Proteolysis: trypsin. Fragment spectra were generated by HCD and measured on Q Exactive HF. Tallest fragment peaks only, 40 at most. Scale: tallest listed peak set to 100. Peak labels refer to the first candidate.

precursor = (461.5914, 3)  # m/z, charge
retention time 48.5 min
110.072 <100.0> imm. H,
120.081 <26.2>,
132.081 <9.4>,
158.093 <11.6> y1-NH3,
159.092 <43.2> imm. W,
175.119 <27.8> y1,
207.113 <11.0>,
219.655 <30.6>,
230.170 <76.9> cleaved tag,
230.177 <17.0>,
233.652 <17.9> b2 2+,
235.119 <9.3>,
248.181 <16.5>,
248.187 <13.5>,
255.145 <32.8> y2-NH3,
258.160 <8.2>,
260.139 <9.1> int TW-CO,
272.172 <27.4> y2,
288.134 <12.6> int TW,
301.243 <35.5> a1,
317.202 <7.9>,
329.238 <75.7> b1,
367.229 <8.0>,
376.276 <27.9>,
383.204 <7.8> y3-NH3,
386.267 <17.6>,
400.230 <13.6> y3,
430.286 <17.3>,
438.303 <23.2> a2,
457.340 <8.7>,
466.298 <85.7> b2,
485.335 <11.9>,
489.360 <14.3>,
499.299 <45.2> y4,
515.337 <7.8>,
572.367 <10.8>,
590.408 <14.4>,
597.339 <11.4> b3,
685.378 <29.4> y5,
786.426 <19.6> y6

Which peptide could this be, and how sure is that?
(+229.16)-VHMTWVQPR
Reliability: 99%

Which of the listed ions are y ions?
y1, y2, y3, y4, y5 and y6.

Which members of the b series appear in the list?
b1, b2 and b3.